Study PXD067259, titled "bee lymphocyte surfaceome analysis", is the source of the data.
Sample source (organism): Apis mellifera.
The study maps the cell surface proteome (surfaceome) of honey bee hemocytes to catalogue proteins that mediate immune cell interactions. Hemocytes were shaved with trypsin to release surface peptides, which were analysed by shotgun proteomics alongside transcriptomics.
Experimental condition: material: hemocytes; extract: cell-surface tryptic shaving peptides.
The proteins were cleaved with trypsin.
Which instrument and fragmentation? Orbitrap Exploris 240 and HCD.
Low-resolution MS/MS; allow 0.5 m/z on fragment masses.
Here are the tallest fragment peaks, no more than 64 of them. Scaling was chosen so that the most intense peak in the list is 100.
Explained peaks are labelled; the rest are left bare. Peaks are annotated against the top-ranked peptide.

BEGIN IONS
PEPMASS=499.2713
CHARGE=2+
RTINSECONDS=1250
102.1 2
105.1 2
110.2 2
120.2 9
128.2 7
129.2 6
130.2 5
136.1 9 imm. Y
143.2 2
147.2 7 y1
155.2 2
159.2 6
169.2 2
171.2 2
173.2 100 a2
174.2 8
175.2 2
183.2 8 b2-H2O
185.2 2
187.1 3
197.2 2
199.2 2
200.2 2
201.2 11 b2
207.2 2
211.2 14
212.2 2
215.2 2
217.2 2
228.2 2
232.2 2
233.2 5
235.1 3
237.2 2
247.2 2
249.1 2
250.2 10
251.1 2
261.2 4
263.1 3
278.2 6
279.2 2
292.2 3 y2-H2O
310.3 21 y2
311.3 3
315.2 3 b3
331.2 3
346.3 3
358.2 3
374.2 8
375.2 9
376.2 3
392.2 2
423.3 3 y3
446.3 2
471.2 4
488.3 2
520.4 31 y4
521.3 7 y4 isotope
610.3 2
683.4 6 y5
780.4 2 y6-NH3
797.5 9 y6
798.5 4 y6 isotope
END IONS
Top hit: SINYPLYK, probability 0.99
Mods: none
Molecular formula: C48H72N10O13
Calculated monoisotopic mass: 996.5280 Da
Explained intensity: 56%
Bonds covered: 6 of 7
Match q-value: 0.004
Species: Apis mellifera
Neutral mass: 996.528 Da
Termini: one end was not made by the enzyme